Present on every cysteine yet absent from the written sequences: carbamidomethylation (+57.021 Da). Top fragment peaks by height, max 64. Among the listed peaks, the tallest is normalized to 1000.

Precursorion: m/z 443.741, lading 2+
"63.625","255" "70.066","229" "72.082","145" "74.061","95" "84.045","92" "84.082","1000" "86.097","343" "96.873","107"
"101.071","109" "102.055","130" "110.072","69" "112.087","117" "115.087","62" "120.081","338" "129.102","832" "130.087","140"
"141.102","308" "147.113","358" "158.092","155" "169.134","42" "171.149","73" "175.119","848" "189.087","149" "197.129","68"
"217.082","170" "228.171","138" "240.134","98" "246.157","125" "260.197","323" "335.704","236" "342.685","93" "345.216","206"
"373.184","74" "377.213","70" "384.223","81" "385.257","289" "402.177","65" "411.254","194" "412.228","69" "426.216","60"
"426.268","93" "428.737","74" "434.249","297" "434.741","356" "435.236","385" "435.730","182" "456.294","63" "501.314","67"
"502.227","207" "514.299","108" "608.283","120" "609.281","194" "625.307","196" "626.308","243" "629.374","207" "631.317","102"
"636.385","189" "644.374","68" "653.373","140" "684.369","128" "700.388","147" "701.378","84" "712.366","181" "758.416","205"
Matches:
1. SEREPLR: probable, 95%
PTMs: none | Calculated mass: 885.4668 Da | Share of listed intensity explained: 32% | Bond coverage: 4 of 6 | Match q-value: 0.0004 | Precursor neutral mass: 885.467 Da | Order not shown by the fragments: S1-E2, P5-L6
Marked peaks:
- y1, 175.119
- parent-H2O(2+), 434.741
- imm L/I, 86.097
- y3, 385.257
- y5(2+), 335.704
- imm P, 70.066
- b4, 502.227
- b6, 712.366
- b2, 217.082
- y1-NH3, 158.092
- a2, 189.087
- y5-NH3, 653.373
- imm E, 102.055
- a6, 684.369
- imm R-NH3, 112.087
- y4, 514.299
- imm E-H2O, 84.045
- b3, 373.184

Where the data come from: Experimental condition: organism: Synechococcus; treatment: cyanophage infection. Digestion: trypsin. MS/MS on Q Exactive, fragmentation by HCD.